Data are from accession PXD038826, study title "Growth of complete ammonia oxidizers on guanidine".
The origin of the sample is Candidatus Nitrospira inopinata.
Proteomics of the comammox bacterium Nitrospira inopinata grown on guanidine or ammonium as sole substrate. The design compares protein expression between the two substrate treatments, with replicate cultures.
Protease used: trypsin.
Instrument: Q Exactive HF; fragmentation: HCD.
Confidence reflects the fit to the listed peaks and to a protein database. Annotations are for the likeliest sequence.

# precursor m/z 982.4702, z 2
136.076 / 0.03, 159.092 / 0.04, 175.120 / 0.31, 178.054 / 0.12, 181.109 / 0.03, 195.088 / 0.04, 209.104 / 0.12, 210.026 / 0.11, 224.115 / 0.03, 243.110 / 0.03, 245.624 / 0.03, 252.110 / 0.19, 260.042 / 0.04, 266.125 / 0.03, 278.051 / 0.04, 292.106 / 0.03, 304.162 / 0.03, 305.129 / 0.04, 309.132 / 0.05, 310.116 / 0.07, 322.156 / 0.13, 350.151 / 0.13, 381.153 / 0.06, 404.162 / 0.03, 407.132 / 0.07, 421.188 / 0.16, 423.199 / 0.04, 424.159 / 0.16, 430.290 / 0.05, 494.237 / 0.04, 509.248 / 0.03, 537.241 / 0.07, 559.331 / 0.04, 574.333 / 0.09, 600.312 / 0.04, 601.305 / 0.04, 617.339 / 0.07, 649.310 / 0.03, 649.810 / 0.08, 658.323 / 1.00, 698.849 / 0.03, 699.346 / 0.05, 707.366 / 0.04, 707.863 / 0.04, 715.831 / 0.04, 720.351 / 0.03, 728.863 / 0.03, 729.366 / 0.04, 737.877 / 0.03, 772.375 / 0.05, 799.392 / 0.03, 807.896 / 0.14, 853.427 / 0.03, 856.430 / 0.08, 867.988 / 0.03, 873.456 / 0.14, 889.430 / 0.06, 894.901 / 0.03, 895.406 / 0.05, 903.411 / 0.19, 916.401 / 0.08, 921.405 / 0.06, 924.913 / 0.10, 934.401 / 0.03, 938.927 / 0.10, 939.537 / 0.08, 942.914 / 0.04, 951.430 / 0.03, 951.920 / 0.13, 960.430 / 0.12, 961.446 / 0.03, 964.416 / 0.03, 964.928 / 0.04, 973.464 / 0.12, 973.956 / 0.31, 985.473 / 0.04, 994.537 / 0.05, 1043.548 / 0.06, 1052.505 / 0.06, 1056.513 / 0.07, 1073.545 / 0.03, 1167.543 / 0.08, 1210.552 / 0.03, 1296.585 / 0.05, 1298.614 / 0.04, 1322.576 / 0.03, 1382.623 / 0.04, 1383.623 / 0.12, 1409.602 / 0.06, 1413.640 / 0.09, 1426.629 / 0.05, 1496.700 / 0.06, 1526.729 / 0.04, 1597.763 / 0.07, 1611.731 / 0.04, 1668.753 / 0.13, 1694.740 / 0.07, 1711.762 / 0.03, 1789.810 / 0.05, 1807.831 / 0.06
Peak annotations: 175.120 y1; 430.290 y3; 559.331 y4; 873.456 y7; 1073.545 y9; 601.305 y10 2+; 658.323 y11 2+; 715.831 y12 2+; 772.375 y13 2+; 807.896 y14 2+; 889.430 y15 2+; 350.151 b2; 421.188 b3; 1789.810 b15; 895.406 b15 2+; 856.430 y7-NH3; 985.473 y8-NH3; 1056.513 y9-NH3; 1298.614 y11-NH3; 649.810 y11-NH3 2+; 1413.640 y12-NH3; 1526.729 y13-NH3; 1597.763 y14-NH3; 322.156 a2; 973.464 precursor-H2O 2+; 973.956 precursor-NH3 2+; 243.110 int(NQ); 136.076 imm. Y; 159.092 imm. W
Proposed peptides:
1) WYAIDNQAEGQEEVRR (99%)
Mods: none | Elemental formula: C84H126N26O29 | Mass error: +3.8 ppm | Cleavages seen: 11 of 15 | Species: Candidatus Nitrospira